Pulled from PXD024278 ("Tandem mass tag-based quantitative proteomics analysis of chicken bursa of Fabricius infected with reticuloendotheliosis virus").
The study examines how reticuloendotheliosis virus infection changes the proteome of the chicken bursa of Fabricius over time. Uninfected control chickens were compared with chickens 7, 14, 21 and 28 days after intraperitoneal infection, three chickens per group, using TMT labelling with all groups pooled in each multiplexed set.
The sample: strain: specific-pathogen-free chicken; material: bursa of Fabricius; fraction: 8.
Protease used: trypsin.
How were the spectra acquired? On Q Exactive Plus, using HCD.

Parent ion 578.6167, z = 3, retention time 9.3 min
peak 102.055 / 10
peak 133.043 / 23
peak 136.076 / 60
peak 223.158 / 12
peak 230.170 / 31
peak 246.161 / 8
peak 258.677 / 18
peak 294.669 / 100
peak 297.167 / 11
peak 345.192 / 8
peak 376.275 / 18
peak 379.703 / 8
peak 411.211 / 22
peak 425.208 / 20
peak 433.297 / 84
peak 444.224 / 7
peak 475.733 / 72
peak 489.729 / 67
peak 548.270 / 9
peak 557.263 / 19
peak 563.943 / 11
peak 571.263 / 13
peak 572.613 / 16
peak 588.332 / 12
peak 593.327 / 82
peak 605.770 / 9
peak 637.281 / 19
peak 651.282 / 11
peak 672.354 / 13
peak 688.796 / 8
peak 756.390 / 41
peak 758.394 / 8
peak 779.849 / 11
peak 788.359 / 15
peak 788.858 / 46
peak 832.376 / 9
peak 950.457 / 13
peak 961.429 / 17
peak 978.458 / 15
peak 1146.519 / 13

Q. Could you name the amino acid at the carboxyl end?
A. Lysine, written K.

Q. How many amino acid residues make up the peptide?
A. A total of 10 residues.

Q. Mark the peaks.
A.
y1+	376.275
y2+	433.297
y3+	593.327
y3++	297.167
y4+	756.390
y7+	1146.519
b3+	588.332
b3++	294.669
b4++	345.192
b5++	425.208
b6+	978.458
b6++	489.729
b7++	571.263
b8++	651.282
b4-NH3+	672.354
b5-NH3+	832.376
b6-NH3+	961.429
a6+	950.457
parent-H2O+++	572.613
imm E	102.055
imm C(cam)	133.043
imm Y	136.076
whole tag	230.170

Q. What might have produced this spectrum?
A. [TMT6plex]-RSDTC[Carbamidomethyl]EYC[Carbamidomethyl]GK[TMT6plex] [99%]